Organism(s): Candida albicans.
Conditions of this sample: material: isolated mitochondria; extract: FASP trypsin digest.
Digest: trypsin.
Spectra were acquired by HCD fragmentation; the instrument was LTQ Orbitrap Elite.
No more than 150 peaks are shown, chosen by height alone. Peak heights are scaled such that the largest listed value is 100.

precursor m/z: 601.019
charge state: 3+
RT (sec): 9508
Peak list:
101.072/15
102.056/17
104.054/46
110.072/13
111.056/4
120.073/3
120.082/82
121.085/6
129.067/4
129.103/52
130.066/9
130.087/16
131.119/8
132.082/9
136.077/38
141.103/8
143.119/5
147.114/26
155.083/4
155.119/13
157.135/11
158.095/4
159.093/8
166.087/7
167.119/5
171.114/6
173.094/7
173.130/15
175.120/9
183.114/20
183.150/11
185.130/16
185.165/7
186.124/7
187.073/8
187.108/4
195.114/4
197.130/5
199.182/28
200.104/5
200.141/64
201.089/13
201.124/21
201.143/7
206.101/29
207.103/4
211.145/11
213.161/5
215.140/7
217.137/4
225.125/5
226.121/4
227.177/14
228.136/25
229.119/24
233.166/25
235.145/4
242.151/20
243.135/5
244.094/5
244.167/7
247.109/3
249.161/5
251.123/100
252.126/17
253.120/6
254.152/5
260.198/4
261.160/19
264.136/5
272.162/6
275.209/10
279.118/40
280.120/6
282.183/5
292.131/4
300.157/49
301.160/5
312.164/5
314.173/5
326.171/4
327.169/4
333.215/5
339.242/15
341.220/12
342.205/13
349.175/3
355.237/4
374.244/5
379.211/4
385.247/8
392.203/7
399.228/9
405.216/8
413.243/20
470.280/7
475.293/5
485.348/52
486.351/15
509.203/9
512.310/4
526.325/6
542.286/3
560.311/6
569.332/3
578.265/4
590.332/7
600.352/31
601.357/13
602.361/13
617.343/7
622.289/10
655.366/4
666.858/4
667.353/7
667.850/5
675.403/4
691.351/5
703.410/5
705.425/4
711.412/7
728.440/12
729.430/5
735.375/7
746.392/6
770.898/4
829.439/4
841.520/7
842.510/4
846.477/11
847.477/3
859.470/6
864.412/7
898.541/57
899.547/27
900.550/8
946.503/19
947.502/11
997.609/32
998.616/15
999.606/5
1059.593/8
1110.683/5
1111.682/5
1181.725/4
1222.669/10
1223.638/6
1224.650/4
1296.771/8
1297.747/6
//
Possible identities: {"MFILDALVGIQDPLKK": "99%"}
Modifications: none
Formula: C84H141N19O22S
Share of listed intensity explained: 44%
Cleavages seen: 12 of 15
Precursor neutral mass: 1800.035 Da
Residues whose order the peaks leave open: M1-F2, Q11-D12, P13-L14
Fragment ions:
a_2: 251.123
Imm-F: 120.082
y_8: 898.541
y_4: 485.348
y_1-18: 129.103
int LDA: 300.157
Imm-M: 104.054
b_2: 279.118
y_9: 997.609
y_8+i: 899.547
y_1: 147.114
int ILDA: 413.243
a_2+i: 252.126
y_1-17: 130.087
y_9+i: 998.616
y_4+i: 486.351
Imm-Q: 101.072
int PLK: 339.242
int ILD: 342.205
y_6: 728.440
int ALVG: 341.220
y_2: 275.209
int DALV: 399.228
y_8+2i: 900.550
y_12: 1296.771
y_7: 841.520
y_6-17: 711.412
b_3: 392.203
b_2+i: 280.120
Imm-F+i: 121.085
int LDA+i: 301.160
int FIL: 374.244
b_6: 691.351
y_13^2: 705.425
int DPL: 326.171
y_11: 1181.725